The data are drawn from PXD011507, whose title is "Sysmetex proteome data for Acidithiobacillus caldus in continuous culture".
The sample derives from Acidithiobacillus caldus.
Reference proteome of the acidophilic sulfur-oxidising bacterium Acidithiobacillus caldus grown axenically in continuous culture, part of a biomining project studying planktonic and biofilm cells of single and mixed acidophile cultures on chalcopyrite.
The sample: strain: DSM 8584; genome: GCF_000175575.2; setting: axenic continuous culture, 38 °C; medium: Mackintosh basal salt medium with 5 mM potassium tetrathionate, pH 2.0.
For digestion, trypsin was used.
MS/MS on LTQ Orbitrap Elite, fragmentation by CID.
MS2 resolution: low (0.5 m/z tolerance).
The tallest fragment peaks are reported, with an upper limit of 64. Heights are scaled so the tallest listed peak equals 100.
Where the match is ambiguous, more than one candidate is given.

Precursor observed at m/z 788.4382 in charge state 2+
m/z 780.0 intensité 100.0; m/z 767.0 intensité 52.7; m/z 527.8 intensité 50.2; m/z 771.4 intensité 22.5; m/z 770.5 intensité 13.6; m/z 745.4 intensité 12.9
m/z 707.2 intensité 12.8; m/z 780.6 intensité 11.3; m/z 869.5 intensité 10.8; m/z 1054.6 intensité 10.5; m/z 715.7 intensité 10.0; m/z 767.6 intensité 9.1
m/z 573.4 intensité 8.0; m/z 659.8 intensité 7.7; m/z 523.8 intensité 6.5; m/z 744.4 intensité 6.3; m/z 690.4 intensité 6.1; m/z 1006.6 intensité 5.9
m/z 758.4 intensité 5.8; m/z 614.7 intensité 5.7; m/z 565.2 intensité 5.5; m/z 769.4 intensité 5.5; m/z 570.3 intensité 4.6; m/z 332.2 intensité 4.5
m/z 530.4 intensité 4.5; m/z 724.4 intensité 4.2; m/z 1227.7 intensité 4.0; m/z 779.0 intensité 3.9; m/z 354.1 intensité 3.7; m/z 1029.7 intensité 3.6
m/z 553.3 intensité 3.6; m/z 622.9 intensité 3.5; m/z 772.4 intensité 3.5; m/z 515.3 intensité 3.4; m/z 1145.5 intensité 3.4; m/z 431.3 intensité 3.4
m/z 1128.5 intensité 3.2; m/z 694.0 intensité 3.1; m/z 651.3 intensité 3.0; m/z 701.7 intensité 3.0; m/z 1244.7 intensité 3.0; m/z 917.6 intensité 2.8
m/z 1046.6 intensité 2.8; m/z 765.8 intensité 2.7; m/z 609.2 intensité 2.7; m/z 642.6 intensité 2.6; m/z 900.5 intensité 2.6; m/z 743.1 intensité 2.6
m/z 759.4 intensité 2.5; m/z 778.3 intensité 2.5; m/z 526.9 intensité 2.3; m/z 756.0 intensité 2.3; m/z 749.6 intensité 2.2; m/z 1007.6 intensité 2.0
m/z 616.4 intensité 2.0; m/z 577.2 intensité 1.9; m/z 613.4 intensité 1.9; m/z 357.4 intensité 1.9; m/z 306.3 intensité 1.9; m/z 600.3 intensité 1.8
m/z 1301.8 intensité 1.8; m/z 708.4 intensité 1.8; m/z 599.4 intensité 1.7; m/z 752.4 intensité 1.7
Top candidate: [Carbamyl]-RLGAEHPIEVVGQK [outside chance]
Assignments:
mz,ion
332.2,y_3
431.3,y_4
530.4,y_5
869.5,y_8
1006.6,y_9
570.3,b_5
917.6,b_8
1046.6,b_9
1145.5,b_10
573.4,b_10^2
1244.7,b_11
715.7,b_13^2
553.3,b_5-17
690.4,b_6-17
900.5,b_8-17
1128.5,b_10-17
1227.7,b_11-17
1007.6,y_9 iso1